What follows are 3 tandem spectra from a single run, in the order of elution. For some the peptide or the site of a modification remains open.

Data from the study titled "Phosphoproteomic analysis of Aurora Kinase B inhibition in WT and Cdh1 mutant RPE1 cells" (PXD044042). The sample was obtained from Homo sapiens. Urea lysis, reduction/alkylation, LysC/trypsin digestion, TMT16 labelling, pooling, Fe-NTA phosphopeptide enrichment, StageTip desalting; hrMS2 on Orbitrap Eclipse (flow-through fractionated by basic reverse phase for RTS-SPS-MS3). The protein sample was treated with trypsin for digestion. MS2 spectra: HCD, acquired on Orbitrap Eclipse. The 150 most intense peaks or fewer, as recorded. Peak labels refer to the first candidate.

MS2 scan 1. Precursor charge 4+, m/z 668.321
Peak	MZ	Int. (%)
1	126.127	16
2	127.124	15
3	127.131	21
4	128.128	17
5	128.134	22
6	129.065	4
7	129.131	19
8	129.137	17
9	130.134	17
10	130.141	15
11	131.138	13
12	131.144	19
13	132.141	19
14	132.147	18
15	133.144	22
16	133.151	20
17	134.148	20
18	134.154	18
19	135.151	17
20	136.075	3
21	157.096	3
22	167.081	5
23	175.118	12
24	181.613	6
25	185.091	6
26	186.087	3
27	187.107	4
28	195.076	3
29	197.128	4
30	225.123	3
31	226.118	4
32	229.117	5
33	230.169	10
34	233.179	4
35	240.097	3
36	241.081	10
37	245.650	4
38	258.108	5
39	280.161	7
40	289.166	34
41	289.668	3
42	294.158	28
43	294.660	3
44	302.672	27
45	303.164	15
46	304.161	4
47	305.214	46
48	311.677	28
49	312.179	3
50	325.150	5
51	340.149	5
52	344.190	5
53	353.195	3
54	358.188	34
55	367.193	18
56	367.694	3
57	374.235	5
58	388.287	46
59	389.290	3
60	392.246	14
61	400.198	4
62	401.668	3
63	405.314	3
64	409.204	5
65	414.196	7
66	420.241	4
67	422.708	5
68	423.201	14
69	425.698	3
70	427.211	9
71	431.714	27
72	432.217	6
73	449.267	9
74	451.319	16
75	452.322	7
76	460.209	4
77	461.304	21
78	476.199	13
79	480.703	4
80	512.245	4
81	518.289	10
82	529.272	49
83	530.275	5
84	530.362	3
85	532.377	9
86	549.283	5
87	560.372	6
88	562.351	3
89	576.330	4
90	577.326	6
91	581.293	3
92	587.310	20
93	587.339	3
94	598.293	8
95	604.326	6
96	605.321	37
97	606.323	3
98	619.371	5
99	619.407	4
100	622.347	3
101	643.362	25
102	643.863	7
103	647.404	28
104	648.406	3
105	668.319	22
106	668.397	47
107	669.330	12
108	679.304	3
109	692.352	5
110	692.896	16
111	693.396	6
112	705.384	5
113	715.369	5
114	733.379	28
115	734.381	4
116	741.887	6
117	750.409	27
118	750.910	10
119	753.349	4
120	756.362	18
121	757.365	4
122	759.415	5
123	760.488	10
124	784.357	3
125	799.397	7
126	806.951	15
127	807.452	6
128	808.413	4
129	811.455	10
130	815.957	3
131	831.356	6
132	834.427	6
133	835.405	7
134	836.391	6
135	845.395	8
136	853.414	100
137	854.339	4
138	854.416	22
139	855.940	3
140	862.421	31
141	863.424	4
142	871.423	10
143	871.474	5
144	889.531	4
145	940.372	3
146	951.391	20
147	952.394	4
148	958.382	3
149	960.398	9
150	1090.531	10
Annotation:
- 126.127: tag reporter
- 127.124: tag reporter
- 127.131: tag reporter
- 128.128: tag reporter
- 128.134: tag reporter
- 129.131: tag reporter
- 129.137: tag reporter
- 130.134: tag reporter
- 130.141: tag reporter
- 131.138: tag reporter
- 131.144: tag reporter
- 132.141: tag reporter
- 132.147: tag reporter
- 133.144: tag reporter
- 133.151: tag reporter
- 134.148: tag reporter
- 134.154: tag reporter
- 135.151: tag reporter
- 157.096: int PS-CO
- 167.081: int PS-H2O
- 175.118: y1
- 185.091: int PS
- 226.118: int PQ
- 229.117: int LD
- 240.097: int QE-H2O
- 258.108: int QE
- 304.161: y2
- 305.214: intact tag
- 392.246: b1
- 427.211: y8-H3PO4^2
- 449.267: b2
- 476.199: y8^2
- 512.245: y4-NH3
- 518.289: b3-H3PO4
- 529.272: y4
- 530.275: y4 13C
- 530.362: int K[TMTpro]P
- 532.377: int VK[TMTpro]
- 598.293: y5-H3PO4
- 605.321: b4-H3PO4
- 606.323: b4-H3PO4 13C
- 643.362: y9-H3PO4^2
- 643.863: y9-H3PO4^2 13C
- 647.404: int DVK[TMTpro]
- 648.406: int DVK[TMTpro] 13C
- 668.319: precursor^4
- 692.352: y9^2
- 692.896: y10-H3PO4^2
- 693.396: y10-H3PO4^2 13C
- 733.379: b5-H3PO4
- 734.381: b5-H3PO4 13C
- 741.887: y10^2
- 750.409: y11-H3PO4^2
- 750.910: y11-H3PO4^2 13C
- 756.362: y7-H3PO4
- 757.365: y7-H3PO4 13C
- 760.488: int LDVK[TMTpro]
- 799.397: y11^2
- 806.951: y12-H3PO4^2
- 807.452: y12-H3PO4^2 13C
- 811.455: b10-H3PO4^2
- 831.356: b5
- 853.414: y8-H3PO4
- 854.339: y7
- 854.416: y8-H3PO4 13C
- 855.940: y12^2
- 862.421: b6-H3PO4
- 863.424: b6-H3PO4 13C
- 871.474: y13-H3PO4^2
- 951.391: y8
- 952.394: y8 13C
- 960.398: b6
- 1090.531: b8-H3PO4
Proposed peptides:
* [TMTpro]-SGS[Phospho]SQELDVK[TMTpro]PSAS[Phospho]PQER (75%)
* [TMTpro]-SGSS[Phospho]QELDVK[TMTpro]PSAS[Phospho]PQER (25%)
Source protein: Serine/arginine repetitive matrix protein 2 (SRRM2, Q9UQ35)

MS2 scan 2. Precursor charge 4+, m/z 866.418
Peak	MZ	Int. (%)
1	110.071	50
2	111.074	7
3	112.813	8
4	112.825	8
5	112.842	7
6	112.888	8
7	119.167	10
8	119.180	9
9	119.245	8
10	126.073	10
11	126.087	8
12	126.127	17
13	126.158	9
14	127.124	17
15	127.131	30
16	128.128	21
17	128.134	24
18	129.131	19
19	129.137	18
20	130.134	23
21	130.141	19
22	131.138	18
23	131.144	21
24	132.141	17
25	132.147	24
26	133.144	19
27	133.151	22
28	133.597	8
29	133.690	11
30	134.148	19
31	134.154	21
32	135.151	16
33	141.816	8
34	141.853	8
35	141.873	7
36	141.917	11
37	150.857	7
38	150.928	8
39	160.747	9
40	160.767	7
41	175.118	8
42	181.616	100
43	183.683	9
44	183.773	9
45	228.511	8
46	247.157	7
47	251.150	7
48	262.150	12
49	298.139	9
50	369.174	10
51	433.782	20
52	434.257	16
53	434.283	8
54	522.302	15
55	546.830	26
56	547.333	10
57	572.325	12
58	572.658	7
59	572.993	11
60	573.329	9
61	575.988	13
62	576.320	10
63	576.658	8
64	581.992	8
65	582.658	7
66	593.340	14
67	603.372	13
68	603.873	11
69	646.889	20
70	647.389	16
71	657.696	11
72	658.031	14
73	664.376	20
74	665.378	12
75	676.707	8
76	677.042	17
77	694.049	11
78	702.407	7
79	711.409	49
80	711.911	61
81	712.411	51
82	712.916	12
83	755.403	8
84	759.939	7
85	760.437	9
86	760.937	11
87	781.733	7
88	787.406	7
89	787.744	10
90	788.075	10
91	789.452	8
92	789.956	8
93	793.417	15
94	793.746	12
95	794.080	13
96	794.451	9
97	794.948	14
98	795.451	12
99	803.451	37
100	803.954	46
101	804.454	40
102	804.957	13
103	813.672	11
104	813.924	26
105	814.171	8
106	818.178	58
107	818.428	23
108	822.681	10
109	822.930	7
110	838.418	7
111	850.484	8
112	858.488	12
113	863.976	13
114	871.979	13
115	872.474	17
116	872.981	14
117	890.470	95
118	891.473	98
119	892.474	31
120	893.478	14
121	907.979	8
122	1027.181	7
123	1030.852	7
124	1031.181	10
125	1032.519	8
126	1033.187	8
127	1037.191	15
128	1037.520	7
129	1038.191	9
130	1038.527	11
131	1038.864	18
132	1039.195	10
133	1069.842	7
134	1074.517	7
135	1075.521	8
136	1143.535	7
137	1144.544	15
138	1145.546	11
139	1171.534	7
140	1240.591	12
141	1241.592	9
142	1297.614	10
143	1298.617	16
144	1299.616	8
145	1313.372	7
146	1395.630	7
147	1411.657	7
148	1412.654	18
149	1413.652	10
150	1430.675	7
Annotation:
- 110.071: immonium H
- 111.074: immonium H 13C
- 126.127: tag reporter
- 127.124: tag reporter
- 127.131: tag reporter
- 128.128: tag reporter
- 128.134: tag reporter
- 129.131: tag reporter
- 129.137: tag reporter
- 130.134: tag reporter
- 130.141: tag reporter
- 131.138: tag reporter
- 131.144: tag reporter
- 132.141: tag reporter
- 132.147: tag reporter
- 133.144: tag reporter
- 133.151: tag reporter
- 134.148: tag reporter
- 134.154: tag reporter
- 135.151: tag reporter
- 175.118: y1
- 262.150: y2
- 298.139: int PEA
- 369.174: int PEAA
- 433.782: b2^2
- 434.257: b1
- 434.283: b2^2 13C
- 522.302: y4
- 546.830: b4^2
- 547.333: b4^2 13C
- 593.340: y5
- 603.372: b5^2
- 603.873: b5^2 13C
- 646.889: b6^2
- 647.389: b6^2 13C
- 664.376: y6
- 665.378: y6 13C
- 702.407: b7-H2O^2
- 711.409: b7^2
- 711.911: b7^2 13C
- 712.411: b7^2 13C2
- 712.916: b7^2 13C3
- 759.939: b8^2
- 760.437: b8^2 13C
- 760.937: b8^2 13C2
- 793.417: y7
- 794.451: b9-H2O^2
- 794.948: b9-H2O^2 13C
- 795.451: b9-H2O^2 13C2
- 803.451: b9^2
- 803.954: b9^2 13C
- 804.454: b9^2 13C2
- 804.957: b9^2 13C3
- 871.979: b10^2
- 872.474: b10^2 13C
- 872.981: b10^2 13C2
- 890.470: y8
- 891.473: y8 13C
- 892.474: y8 13C2
- 893.478: y8 13C3
- 1074.517: y10-H3PO4
- 1075.521: y10-H3PO4 13C
Proposed peptides:
* [TMTpro]-EK[TMTpro]PELSEPSHLNGPS[Phospho]S[Phospho]DPEAAFLSR (98%)
Matched intensity: 58%; Bond coverage: 16 of 24; Source protein: Serine/threonine-protein kinase WNK1 (WNK1, Q9H4A3)

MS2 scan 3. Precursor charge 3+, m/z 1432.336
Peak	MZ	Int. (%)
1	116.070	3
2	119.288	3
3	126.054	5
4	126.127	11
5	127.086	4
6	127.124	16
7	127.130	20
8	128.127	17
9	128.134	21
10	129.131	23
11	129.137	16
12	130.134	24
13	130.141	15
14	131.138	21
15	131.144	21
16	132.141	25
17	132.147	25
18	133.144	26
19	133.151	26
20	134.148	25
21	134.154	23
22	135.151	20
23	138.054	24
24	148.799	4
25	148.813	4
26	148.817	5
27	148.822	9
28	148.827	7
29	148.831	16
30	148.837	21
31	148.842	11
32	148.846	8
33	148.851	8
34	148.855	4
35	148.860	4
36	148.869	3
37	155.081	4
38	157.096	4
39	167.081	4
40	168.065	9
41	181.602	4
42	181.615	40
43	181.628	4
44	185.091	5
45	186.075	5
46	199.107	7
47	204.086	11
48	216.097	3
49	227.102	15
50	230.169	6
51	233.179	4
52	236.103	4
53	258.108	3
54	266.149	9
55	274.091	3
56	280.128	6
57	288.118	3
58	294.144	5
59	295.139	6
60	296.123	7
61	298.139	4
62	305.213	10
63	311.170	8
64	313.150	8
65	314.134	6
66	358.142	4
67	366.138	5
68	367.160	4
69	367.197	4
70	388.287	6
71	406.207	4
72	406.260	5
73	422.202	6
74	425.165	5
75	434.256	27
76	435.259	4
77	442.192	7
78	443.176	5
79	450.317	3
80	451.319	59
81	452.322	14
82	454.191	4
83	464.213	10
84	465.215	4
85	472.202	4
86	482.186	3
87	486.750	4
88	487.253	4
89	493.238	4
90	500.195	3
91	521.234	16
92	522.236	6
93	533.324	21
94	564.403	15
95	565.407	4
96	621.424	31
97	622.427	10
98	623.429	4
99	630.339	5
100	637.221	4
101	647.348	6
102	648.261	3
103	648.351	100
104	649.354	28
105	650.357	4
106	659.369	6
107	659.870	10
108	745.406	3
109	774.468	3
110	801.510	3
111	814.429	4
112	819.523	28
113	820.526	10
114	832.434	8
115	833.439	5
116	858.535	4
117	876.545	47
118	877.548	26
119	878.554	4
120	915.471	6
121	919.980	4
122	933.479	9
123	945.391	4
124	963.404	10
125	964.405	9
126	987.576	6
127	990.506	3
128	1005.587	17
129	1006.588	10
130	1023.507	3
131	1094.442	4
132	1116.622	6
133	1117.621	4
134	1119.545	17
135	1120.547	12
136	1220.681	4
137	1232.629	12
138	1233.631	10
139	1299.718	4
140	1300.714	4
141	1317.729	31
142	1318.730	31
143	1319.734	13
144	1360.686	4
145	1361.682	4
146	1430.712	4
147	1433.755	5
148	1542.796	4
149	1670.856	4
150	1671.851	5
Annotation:
- 126.127: tag reporter
- 127.086: int GP-CO
- 127.124: tag reporter
- 127.130: tag reporter
- 128.127: tag reporter
- 128.134: tag reporter
- 129.131: tag reporter
- 129.137: tag reporter
- 130.134: tag reporter
- 130.141: tag reporter
- 131.138: tag reporter
- 131.144: tag reporter
- 132.141: tag reporter
- 132.147: tag reporter
- 133.144: tag reporter
- 133.151: tag reporter
- 134.148: tag reporter
- 134.154: tag reporter
- 135.151: tag reporter
- 155.081: int GP
- 157.096: int PS-CO
- 167.081: int PS-H2O
- 185.091: int PS
- 199.107: int PT
- 216.097: int SQ
- 227.102: int PE
- 258.108: int QE
- 288.118: int TGE
- 295.139: int PSQ-H2O
- 296.123: int PES-H2O
- 305.213: intact tag
- 313.150: int PSQ
- 314.134: int PES
- 358.142: int MPE
- 406.260: a1
- 434.256: b1
- 435.259: b1 13C
- 442.192: int PSQE
- 443.176: int PESE
- 451.319: y1
- 452.322: y1 13C
- 472.202: int PSTGE
- 500.195: int PESEG
- 533.324: b2
- 564.403: y2
- 565.407: y2 13C
- 621.424: y3
- 622.427: y3 13C
- 623.429: y3 13C2
- 630.339: b3-H2O
- 648.351: b3
- 649.354: b3 13C
- 650.357: b3 13C2
- 659.369: y10^2
- 745.406: b4
- 801.510: y5-H2O
- 814.429: b5-H2O
- 819.523: y5
- 820.526: y5 13C
- 832.434: b5
- 833.439: b5 13C
- 858.535: y6-H2O
- 876.545: y6
- 877.548: y6 13C
- 878.554: y6 13C2
- 915.471: b6-H2O
- 933.479: b6
- 987.576: y7-H2O
- 990.506: b7
- 1005.587: y7
- 1006.588: y7 13C
- 1116.622: y8-NH3
- 1117.621: y8-NH3 13C
- 1119.545: b8
- 1120.547: b8 13C
- 1220.681: y9
- 1232.629: b9
- 1233.631: b9 13C
- 1299.718: y10-H2O
- 1300.714: y10-NH3
- 1317.729: y10
- 1318.730: y10 13C
- 1319.734: y10 13C2
- 1360.686: b10
- 1361.682: b10 13C
- 1542.796: b12-H3PO4
- 1670.856: b13-H3PO4
- 1671.851: b13-H3PO4 13C
Proposed peptides:
* [TMTpro]-EVDPSTGELQS[Phospho]LQMPESEGPSS[Phospho]LDPSQEGPTGLK[TMTpro] (25%)
* [TMTpro]-EVDPSTGELQS[Phospho]LQMPESEGPS[Phospho]SLDPSQEGPTGLK[TMTpro] (20%)
* [TMTpro]-EVDPSTGELQS[Phospho]LQMPES[Phospho]EGPSSLDPSQEGPTGLK[TMTpro] (20%)
* [TMTpro]-EVDPSTGELQSLQMPESEGPS[Phospho]S[Phospho]LDPSQEGPTGLK[TMTpro] (10%)